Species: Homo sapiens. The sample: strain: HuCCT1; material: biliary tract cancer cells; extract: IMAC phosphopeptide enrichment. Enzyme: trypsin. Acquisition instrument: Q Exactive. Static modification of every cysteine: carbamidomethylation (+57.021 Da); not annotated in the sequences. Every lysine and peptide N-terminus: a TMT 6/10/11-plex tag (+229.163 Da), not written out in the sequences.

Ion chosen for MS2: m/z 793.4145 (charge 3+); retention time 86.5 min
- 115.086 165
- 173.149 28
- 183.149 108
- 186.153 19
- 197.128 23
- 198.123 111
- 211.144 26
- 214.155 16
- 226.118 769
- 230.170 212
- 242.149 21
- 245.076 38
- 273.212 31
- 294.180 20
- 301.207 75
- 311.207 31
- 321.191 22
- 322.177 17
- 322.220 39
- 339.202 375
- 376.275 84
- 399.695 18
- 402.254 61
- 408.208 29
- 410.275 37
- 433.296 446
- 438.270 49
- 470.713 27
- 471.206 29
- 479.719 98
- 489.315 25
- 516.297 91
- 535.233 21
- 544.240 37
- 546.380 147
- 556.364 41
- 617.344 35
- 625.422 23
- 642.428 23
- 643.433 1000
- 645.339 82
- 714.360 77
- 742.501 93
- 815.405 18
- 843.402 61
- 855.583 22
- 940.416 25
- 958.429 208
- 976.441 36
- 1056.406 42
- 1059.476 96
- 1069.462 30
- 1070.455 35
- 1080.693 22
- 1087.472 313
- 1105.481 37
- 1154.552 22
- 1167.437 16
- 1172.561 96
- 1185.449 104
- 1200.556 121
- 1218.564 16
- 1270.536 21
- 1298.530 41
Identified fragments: 183.149: int. IP-CO; 197.128: int. VP; 198.123: int. PQ-CO; 211.144: int. IP; 214.155: int. QL-CO; 226.118: int. PQ; 230.170: intact tag; 242.149: int. QL; 245.076: int. ED; 273.212: a1; 301.207: b1; 322.220: y4++; 339.202: int. IPQ; 376.275: y1; 402.254: b2; 433.296: y2; 438.270: int. PQLV; 516.297: b3; 546.380: y3; 617.344: a4; 625.422: y4-H2O; 643.433: y4; 645.339: b4; 714.360: b5-H3PO4; 742.501: y5; 843.402: b6-H3PO4; 855.583: y6; 958.429: b7-H3PO4; 1056.406: b7; 1080.693: y8; 1087.472: b8-H3PO4; 1167.437: b8-H2O; 1185.449: b8; 1200.556: b9-H3PO4; 1270.536: a9; 1298.530: b9
First choice: ATNES[Phospho]EDEIPQLVPIGK
Estimated confidence: 0.99
Formula: C95[13C]8H171N22[15N]2O37P
Monoisotopic mass: 2377.2184 Da
Matched intensity: 82%
Species: Homo sapiens
Neutral mass: 2377.222 Da
Order not shown by the fragments: S5-D7, P10-Q11